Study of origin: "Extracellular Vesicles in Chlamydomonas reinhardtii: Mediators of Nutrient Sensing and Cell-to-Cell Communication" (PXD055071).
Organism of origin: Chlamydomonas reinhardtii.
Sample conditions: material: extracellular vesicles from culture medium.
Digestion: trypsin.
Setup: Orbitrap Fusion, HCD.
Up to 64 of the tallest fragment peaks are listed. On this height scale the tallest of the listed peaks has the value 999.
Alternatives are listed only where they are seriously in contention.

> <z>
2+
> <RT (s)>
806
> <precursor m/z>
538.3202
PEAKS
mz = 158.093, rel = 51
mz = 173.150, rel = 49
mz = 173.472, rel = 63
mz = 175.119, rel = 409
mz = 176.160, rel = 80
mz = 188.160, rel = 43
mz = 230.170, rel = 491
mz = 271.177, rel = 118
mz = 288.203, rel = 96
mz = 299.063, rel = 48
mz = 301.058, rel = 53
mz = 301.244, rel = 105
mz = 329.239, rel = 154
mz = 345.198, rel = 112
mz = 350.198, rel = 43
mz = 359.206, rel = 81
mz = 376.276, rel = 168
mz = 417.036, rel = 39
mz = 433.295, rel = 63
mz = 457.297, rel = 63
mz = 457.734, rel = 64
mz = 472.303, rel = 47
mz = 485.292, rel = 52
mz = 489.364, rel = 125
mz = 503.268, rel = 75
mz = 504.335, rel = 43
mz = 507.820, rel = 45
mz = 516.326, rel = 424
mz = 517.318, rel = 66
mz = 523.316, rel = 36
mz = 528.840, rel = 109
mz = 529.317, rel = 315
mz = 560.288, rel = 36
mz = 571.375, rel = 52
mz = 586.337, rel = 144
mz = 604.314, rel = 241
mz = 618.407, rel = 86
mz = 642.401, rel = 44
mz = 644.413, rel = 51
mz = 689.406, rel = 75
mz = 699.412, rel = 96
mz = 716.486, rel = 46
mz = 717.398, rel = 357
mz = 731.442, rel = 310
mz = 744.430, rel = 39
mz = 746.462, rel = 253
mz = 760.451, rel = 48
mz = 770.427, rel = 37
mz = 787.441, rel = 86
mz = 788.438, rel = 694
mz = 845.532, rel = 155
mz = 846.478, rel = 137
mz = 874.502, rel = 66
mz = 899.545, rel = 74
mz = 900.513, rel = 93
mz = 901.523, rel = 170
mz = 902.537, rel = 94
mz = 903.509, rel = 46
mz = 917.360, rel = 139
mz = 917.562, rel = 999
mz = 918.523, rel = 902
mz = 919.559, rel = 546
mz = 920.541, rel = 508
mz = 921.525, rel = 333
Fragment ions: {"b6": 788.438, "tag ion": 230.170, "y1": 175.119, "b5": 717.398, "precursor-H2O(2+)": 529.317, "y7": 731.442, "b4": 604.314, "b7": 901.523, "y2-NH3": 271.177, "b1": 345.198, "y2": 288.203, "b3": 503.268, "a5": 689.406, "y1-NH3": 158.093, "y6": 644.413, "b6-H2O": 770.427}
Ranking: {"(tmt)-DSATLAIR": 0.99}
Elemental formula: C43[13C]4H83N12[15N]O15
Share of listed intensity explained: 34%
Backbone bonds with an ion: 7 of 7
Protein: DNA-directed RNA polymerase subunit beta N-terminal section (rpoB1, Q8HTL6)
Precursor neutral mass: 1074.626 Da